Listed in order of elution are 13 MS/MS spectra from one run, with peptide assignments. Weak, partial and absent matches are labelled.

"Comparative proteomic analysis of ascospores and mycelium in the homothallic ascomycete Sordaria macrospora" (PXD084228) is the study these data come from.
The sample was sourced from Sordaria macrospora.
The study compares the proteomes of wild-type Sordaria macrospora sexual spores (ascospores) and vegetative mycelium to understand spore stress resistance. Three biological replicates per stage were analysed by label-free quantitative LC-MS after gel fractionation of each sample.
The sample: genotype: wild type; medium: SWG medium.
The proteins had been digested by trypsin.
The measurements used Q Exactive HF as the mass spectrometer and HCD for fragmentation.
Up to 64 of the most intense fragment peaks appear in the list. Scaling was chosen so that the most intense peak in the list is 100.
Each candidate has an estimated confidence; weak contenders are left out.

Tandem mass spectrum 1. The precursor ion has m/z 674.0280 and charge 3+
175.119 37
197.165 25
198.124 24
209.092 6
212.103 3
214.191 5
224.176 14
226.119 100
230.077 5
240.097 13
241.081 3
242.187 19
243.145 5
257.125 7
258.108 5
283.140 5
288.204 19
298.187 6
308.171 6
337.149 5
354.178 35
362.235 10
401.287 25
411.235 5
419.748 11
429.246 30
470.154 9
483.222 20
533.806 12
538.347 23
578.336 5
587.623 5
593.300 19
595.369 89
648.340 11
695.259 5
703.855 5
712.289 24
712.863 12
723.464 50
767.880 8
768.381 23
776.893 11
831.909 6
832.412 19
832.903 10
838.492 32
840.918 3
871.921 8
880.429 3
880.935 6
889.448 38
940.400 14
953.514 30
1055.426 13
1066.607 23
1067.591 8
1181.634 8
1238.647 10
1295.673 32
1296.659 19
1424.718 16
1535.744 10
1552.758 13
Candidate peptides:
1. KIPQQEGGDLDDKGHLLR at M+1 | very high
Calculated mass: 2018.0545 Da | Residues whose order the peaks leave open: K1-I2
Peak assignments:
* 175.119 = y1
* 198.124 = internal PQ-CO
* 214.191 = a2
* 224.176 = b2-H2O
* 226.119 = internal PQ
* 230.077 = internal GGD
* 240.097 = internal QE-H2O
* 242.187 = b2
* 257.125 = internal QQ
* 258.108 = internal QE
* 288.204 = y2
* 298.187 = b5 2+
* 308.171 = internal GHL
* 354.178 = internal PQQ
* 362.235 = y6 2+
* 401.287 = y3
* 411.235 = y7-NH3 2+
* 419.748 = y7 2+
* 483.222 = internal PQQE
* 533.806 = y9 2+
* 538.347 = y4
* 578.336 = b5-NH3
* 593.300 = y16 3+
* 595.369 = y5
* 648.340 = y12 2+
* 703.855 = b13-H2O 2+
* 712.863 = b13 2+
* 723.464 = y6
* 767.880 = y14-H2O 2+
* 768.381 = y14-NH3 2+
* 776.893 = y14 2+
* 831.909 = y15-H2O 2+
* 832.412 = y15-NH3 2+
* 838.492 = y7
* 840.918 = y15 2+
* 880.429 = y16-H2O 2+
* 880.935 = y16-NH3 2+
* 889.448 = y16 2+
* 953.514 = y8
* 1066.607 = y9
* 1181.634 = y10
* 1238.647 = y11
* 1295.673 = y12
* 1424.718 = b13
* 1535.744 = y14-NH3
* 1552.758 = y14

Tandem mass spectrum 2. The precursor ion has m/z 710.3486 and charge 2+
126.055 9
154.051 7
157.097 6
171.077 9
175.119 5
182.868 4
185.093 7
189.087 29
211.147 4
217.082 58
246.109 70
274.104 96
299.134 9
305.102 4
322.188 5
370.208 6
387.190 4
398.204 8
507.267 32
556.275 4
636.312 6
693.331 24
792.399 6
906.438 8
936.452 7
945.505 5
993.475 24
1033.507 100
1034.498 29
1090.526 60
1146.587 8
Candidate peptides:
1. SELPSNVE[Carbamidomethyl]GGAFR | moderate
Peak assignments:
* 175.119 = y1
* 189.087 = a2
* 217.082 = b2
* 299.134 = internal PSN
* 322.188 = y2
* 398.204 = internal PSNV
* 507.267 = y5
* 693.331 = y6
* 792.399 = y7
* 906.438 = y8
* 993.475 = y9
* 1090.526 = y10

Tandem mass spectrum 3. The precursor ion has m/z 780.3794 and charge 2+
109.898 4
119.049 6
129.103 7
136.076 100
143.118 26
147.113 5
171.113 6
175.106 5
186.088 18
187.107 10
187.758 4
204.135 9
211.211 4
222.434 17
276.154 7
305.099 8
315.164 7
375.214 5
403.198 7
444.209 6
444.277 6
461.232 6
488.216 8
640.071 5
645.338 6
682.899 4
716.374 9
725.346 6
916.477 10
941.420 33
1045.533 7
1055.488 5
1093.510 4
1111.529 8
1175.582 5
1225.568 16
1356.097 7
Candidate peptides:
1. GLYNGLSETYQEGK at M+1 | very high
Calculated mass: 1557.7311 Da | Residues whose order the peaks leave open: G1-L2, G5-L6, S7-E8, T9-Y10, Q11-E12
Peak assignments:
* 129.103 = y1-H2O
* 136.076 = immonium Y
* 143.118 = a2
* 147.113 = y1
* 171.113 = b2
* 187.107 = y2-NH3
* 204.135 = y2
* 315.164 = y3-H2O
* 444.209 = y4-NH3
* 461.232 = y4
* 488.216 = b5-NH3
* 725.346 = y6
* 941.420 = y8
* 1093.510 = y10-H2O
* 1111.529 = y10
* 1225.568 = y11

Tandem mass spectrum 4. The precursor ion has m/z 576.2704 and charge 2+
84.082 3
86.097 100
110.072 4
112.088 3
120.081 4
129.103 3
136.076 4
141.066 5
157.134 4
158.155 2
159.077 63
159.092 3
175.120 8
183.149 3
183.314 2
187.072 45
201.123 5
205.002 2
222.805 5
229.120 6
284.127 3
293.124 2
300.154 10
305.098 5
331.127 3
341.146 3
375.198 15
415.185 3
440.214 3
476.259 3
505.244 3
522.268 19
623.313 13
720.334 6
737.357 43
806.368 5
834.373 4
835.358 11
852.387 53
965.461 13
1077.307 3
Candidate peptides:
1. DALDNTFAT[Formyl]R | high
Calculated mass: 1150.5255 Da | Residues whose order the peaks leave open: D1-A2, A8-T9
Peak assignments:
* 86.097 = immonium L/I
* 112.088 = immonium R-NH3
* 120.081 = immonium F
* 159.077 = a2
* 175.120 = y1
* 187.072 = b2
* 201.123 = internal LD-CO
* 229.120 = internal LD
* 300.154 = b3
* 331.127 = internal DNT
* 375.198 = y3
* 415.185 = b4
* 505.244 = y4-NH3
* 522.268 = y4
* 623.313 = y5
* 720.334 = y6-NH3
* 737.357 = y6
* 834.373 = y7-H2O
* 835.358 = y7-NH3
* 852.387 = y7
* 965.461 = y8

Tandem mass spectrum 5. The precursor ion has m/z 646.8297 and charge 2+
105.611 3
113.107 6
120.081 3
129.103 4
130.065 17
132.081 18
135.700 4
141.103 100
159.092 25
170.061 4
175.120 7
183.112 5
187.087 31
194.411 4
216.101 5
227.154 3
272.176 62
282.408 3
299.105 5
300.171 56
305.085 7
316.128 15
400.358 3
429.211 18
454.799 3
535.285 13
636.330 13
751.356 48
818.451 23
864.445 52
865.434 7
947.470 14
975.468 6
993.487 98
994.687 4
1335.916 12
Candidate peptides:
1. LWELS[Formyl]TGTTTR | high
Calculated mass: 1291.6408 Da | Residues whose order the peaks leave open: L1-W2, G7-T10
Peak assignments:
* 159.092 = immonium W
* 175.120 = y1
* 272.176 = a2
* 300.171 = b2
* 316.128 = internal WE
* 429.211 = b3
* 535.285 = y5
* 636.330 = y6
* 751.356 = y7
* 864.445 = y8
* 975.468 = y9-H2O
* 993.487 = y9

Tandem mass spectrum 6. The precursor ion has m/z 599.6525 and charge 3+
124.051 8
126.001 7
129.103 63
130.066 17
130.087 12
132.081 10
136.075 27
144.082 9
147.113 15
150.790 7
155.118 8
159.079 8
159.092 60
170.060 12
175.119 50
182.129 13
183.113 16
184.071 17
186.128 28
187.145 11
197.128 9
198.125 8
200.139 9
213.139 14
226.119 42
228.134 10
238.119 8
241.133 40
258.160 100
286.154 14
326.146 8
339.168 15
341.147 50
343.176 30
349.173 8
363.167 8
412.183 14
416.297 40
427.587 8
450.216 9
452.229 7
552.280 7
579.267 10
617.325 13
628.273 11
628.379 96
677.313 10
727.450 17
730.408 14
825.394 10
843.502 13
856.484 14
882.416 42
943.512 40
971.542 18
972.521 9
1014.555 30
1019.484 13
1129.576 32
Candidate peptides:
1. WVGVPQDASEVPDLKR at M+1 | very high
Calculated mass: 1794.9264 Da | Residues whose order the peaks leave open: W1-V2, V4-Q6, P12-D13, L14-K15
Peak assignments:
* 159.092 = immonium W
* 175.119 = y1
* 197.128 = internal VP
* 198.125 = internal PQ-CO
* 200.139 = y3-NH3 2+
* 226.119 = internal PQ
* 258.160 = a2
* 286.154 = b2
* 341.147 = internal PQD
* 343.176 = b3
* 412.183 = internal PQDA
* 416.297 = y3
* 628.379 = y5
* 727.450 = y6
* 856.484 = y7
* 943.512 = y8
* 1014.555 = y9
* 1129.576 = y10

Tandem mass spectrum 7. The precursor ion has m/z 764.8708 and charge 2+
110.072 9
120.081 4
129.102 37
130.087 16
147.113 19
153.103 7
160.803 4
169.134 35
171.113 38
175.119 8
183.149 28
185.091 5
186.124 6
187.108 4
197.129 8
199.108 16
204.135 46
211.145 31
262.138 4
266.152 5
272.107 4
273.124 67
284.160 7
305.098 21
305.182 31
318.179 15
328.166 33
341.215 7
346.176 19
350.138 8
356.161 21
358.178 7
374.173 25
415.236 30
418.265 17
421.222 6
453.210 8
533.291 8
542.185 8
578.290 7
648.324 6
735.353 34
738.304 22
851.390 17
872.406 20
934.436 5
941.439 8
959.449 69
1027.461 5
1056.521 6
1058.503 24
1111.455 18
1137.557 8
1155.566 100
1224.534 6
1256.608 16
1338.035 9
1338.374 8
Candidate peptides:
1. [Formyl]-FPTPVSHSDDLTGK | moderate
Peak assignments:
* 110.072 = immonium H
* 120.081 = immonium F
* 129.102 = y1-H2O
* 130.087 = y1-NH3
* 147.113 = y1
* 169.134 = internal PV-CO
* 171.113 = internal PT-CO
* 186.124 = y2-H2O
* 187.108 = y2-NH3
* 197.129 = internal PV
* 199.108 = internal PT
* 204.135 = y2
* 266.152 = internal PVS-H2O
* 273.124 = b2
* 284.160 = internal PVS
* 305.182 = y3
* 346.176 = a3
* 356.161 = b3-H2O
* 374.173 = b3
* 418.265 = y4
* 421.222 = internal PVSH
* 453.210 = b4-H2O
* 533.291 = y5
* 578.290 = y11 2+
* 648.324 = y6
* 735.353 = y7
* 872.406 = y8
* 941.439 = y9-H2O
* 959.449 = y9
* 1058.503 = y10
* 1111.455 = b10
* 1137.557 = y11-H2O
* 1155.566 = y11
* 1224.534 = b11
* 1256.608 = y12

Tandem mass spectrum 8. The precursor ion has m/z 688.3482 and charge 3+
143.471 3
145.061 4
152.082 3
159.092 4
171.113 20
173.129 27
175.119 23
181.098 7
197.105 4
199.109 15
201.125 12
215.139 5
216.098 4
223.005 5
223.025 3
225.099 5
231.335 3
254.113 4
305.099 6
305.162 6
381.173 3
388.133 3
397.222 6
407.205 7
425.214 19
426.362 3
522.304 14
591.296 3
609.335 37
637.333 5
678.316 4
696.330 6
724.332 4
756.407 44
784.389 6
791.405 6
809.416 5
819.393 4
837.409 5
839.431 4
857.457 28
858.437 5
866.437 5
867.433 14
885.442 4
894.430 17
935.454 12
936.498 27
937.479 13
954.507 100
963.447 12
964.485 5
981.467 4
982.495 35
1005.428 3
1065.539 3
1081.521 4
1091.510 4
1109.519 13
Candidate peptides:
1. SLSHPSSLGS[Formyl]QPTFSSLFR | high
Calculated mass: 2062.0120 Da | Residues whose order the peaks leave open: S1-L2, S3-H4, P5-S7, S16-F18
Peak assignments:
* 171.113 = internal LG
* 173.129 = a2
* 175.119 = y1
* 181.098 = internal PT-H2O
* 197.105 = internal SH-CO
* 199.109 = internal PT
* 201.125 = b2
* 225.099 = internal SH
* 305.162 = y2-NH3
* 397.222 = a4
* 407.205 = b4-H2O
* 425.214 = b4
* 522.304 = y4
* 591.296 = b6-H2O
* 609.335 = y5
* 678.316 = b7-H2O
* 696.330 = b7
* 756.407 = y6
* 791.405 = b8-H2O
* 809.416 = b8
* 839.431 = y7-H2O
* 857.457 = y7
* 866.437 = b9
* 936.498 = y8-H2O
* 937.479 = y8-NH3
* 954.507 = y8
* 963.447 = b10-H2O
* 981.467 = b10
* 1065.539 = y9-NH3
* 1091.510 = b11-H2O
* 1109.519 = b11

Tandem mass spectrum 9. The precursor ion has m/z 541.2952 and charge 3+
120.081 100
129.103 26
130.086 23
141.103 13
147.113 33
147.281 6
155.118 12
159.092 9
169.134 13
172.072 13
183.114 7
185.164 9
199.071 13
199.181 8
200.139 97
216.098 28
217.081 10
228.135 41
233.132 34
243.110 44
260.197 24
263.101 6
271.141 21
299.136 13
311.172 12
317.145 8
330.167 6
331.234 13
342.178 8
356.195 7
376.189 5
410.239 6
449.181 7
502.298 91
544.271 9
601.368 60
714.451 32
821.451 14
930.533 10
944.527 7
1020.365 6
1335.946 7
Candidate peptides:
1. NISQTFSELVGNALK at M+1 | very high
Calculated mass: 1619.8519 Da | Residues whose order the peaks leave open: N1-I2, S3-T5, S7-E8, G11-N12
Peak assignments:
* 120.081 = immonium F
* 129.103 = y1-H2O
* 130.086 = y1-NH3
* 147.113 = y1
* 172.072 = internal GN
* 199.071 = internal SE-H2O
* 200.139 = a2
* 216.098 = internal SQ
* 217.081 = internal SE
* 228.135 = b2
* 243.110 = internal GNA
* 260.197 = y2
* 271.141 = internal VGN
* 299.136 = internal SQT-H2O
* 317.145 = internal SQT
* 330.167 = internal SEL
* 331.234 = y3
* 342.178 = internal VGNA
* 356.195 = internal GNAL
* 502.298 = y5
* 544.271 = b5
* 601.368 = y6
* 714.451 = y7
* 930.533 = y9

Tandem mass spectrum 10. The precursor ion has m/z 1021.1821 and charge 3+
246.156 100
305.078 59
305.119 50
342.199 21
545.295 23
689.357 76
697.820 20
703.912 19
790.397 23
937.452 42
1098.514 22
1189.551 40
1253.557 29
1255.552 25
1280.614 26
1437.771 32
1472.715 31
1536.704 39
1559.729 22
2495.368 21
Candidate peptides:
1. LIDPSSVSHIFQISPSVGC[Carbamidomethyl]VM[Oxidation]TGSIADAR at M+1 | high
Calculated mass: 3059.5056 Da | Residues whose order the peaks leave open: L1-D3, P4-I13, P15-V17, G18-V20, G23-S24, I25-D27, A28-R29
Peak assignments:
* 246.156 = y2
* 342.199 = b3
* 545.295 = y5
* 689.357 = y7
* 790.397 = y8
* 937.452 = y9
* 1253.557 = y12
* 1437.771 = b13
* 1472.715 = y15-CH4SO
* 1536.704 = y15

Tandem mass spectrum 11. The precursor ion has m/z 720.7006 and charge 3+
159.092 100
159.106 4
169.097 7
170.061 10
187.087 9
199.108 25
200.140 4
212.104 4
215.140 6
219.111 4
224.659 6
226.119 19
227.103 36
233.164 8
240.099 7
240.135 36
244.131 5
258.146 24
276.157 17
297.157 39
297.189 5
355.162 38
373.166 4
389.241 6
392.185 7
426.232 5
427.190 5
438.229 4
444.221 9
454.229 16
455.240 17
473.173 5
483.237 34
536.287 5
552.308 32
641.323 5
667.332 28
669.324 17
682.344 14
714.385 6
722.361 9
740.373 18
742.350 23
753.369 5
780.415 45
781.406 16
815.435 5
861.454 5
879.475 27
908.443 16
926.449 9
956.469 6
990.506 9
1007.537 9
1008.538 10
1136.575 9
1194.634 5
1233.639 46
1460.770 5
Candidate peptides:
1. EKPAGAWWPEQVIDYLEK at M+1 | very high
Calculated mass: 2158.0735 Da | Residues whose order the peaks leave open: E1-K2, P3-A4, G5-W7, E17-K18
Peak assignments:
* 159.092 = immonium W
* 169.097 = b3-H2O 2+
* 199.108 = internal PE-CO
* 226.119 = internal PAG
* 227.103 = internal PE
* 240.135 = b2-H2O
* 258.146 = b2
* 276.157 = y2
* 297.157 = internal PAGA
* 355.162 = internal PEQ
* 373.166 = internal WW
* 389.241 = y3
* 392.185 = internal IDY
* 426.232 = b4
* 454.229 = internal PEQV
* 483.237 = internal PAGAW
* 536.287 = b6-H2O
* 552.308 = y4
* 667.332 = y5
* 682.344 = internal PEQVID
* 722.361 = b7-H2O
* 740.373 = b7
* 780.415 = y6
* 879.475 = y7
* 908.443 = b8-H2O
* 926.449 = b8
* 990.506 = y8-NH3
* 1007.537 = y8
* 1008.538 = y8 iso1
* 1136.575 = y9
* 1233.639 = y10

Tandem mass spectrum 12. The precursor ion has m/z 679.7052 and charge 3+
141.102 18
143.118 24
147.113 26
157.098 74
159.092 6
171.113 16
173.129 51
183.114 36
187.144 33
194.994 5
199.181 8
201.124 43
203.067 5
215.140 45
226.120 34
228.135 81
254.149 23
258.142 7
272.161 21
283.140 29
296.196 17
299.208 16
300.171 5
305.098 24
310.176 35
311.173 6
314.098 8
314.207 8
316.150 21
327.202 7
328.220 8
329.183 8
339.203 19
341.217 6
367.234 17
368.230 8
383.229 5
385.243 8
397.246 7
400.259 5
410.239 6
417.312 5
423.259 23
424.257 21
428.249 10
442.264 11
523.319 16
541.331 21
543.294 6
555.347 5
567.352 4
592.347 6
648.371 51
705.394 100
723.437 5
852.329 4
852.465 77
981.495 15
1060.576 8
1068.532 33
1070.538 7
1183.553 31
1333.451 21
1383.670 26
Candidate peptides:
1. GVAVTLISLDSEFGPQLYK | very high
Calculated mass: 2036.0830 Da | Peptide ends: one end was not made by the enzyme | Residues whose order the peaks leave open: G1-V2, S8-L9, P15-Q16
Peak assignments:
* 143.118 = internal VA-CO
* 147.113 = y1
* 157.098 = b2
* 171.113 = internal VA
* 173.129 = internal VT-CO
* 183.114 = internal VT-H2O
* 187.144 = internal TL-CO
* 201.124 = internal VT
* 203.067 = internal DS
* 215.140 = internal TL
* 226.120 = internal PQ
* 228.135 = b3
* 254.149 = internal AVT-H2O
* 272.161 = internal AVT
* 283.140 = internal GPQ
* 296.196 = internal VTL-H2O
* 299.208 = a4
* 310.176 = y2
* 314.207 = internal VTL
* 316.150 = internal SLD
* 327.202 = b4
* 328.220 = internal TLI
* 339.203 = internal PQL
* 385.243 = internal AVTL
* 410.239 = b5-H2O
* 423.259 = y3
* 428.249 = b5
* 523.319 = b6-H2O
* 541.331 = b6
* 648.371 = y5
* 705.394 = y6
* 723.437 = b8-H2O
* 852.465 = y7
* 981.495 = y8
* 1068.532 = y9
* 1183.553 = y10
* 1383.670 = y12

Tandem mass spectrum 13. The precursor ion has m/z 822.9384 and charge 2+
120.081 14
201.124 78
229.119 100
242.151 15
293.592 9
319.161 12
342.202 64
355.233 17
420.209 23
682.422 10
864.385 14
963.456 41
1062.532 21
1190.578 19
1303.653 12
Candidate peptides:
1. DIILQVVS[Formyl]SEITGDK | low
2. DIILQVVSS[Formyl]EITGDK | low
Peak assignments (first sequence):
* 201.124 = a2
* 229.119 = b2
* 242.151 = internal LQ
* 319.161 = y3
* 342.202 = b3
* 355.233 = internal ILQ
* 420.209 = y4
* 682.422 = b6
* 864.385 = y8
* 963.456 = y9
* 1062.532 = y10
* 1190.578 = y11
* 1303.653 = y12